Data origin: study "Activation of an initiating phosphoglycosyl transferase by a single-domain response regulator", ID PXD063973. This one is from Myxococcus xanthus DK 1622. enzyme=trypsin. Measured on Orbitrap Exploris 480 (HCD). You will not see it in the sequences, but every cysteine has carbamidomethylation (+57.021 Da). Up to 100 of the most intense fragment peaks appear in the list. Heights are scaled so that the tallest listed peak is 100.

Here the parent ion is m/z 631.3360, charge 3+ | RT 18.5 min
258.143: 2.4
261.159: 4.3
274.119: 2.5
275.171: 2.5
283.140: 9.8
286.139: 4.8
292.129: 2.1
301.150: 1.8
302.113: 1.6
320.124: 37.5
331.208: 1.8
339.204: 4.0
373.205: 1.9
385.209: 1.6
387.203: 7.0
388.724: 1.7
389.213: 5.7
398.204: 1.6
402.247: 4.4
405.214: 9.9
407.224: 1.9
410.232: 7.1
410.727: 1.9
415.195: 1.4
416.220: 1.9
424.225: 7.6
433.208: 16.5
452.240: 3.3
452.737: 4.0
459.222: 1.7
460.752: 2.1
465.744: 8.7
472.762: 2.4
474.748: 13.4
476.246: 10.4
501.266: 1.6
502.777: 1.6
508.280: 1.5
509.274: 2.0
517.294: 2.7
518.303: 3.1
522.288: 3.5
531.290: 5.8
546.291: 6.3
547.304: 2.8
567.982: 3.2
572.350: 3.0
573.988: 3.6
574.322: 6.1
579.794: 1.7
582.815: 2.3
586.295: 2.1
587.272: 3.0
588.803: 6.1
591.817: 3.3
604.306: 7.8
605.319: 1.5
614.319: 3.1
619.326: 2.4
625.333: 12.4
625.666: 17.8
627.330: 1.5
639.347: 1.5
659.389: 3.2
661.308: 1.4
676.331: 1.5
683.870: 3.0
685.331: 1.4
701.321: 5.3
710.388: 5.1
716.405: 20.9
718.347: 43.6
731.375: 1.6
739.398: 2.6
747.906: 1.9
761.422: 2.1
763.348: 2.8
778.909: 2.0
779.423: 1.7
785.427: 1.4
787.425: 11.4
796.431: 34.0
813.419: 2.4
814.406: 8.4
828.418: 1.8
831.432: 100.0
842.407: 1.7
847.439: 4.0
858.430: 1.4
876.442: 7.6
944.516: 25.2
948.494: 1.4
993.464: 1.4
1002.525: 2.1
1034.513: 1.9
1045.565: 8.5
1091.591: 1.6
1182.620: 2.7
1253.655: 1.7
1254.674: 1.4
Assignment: GDKPQLAHTLN(+0.98)GSGLAVGR - confident, 99%
Modifications: deamidation on N11
Formula: C80H134N26O27
Calculated mass: 1890.9912 Da
From protein: Serine--tRNA ligase (serS, Q1DAZ4)
Observed mass: 1890.986 Da
Annotated peaks: 258.143 int SGL; 283.140 b3-H2O; 286.139 int LN(+0.98)G; 301.150 b3; 331.208 y3; 339.204 int PQL; 398.204 b4; 402.247 y4; 416.220 y9++; 424.225 b8++; 465.744 b9-H2O++; 472.762 y10++; 474.748 b9++; 522.288 b10-H2O++; 531.290 b10++; 572.350 y6; 573.988 y17+++; 574.322 y17+++ iso1; 579.794 b11-H2O++; 582.815 y12-H2O++; 588.803 b11++; 591.817 y12++; 625.333 precursor-H2O+++; 625.666 precursor-NH3+++; 627.330 y13++; 639.347 b6; 659.389 y7; 683.870 y14++; 710.388 b7; 716.405 y8; 739.398 y15-NH3++; 747.906 y15++; 787.425 y16-H2O++; 796.431 y16++; 813.419 y9-H2O; 814.406 y9-NH3; 831.432 y9; 847.439 b8; 944.516 y10; 948.494 b9; 1045.565 y11; 1182.620 y12; 1253.655 y13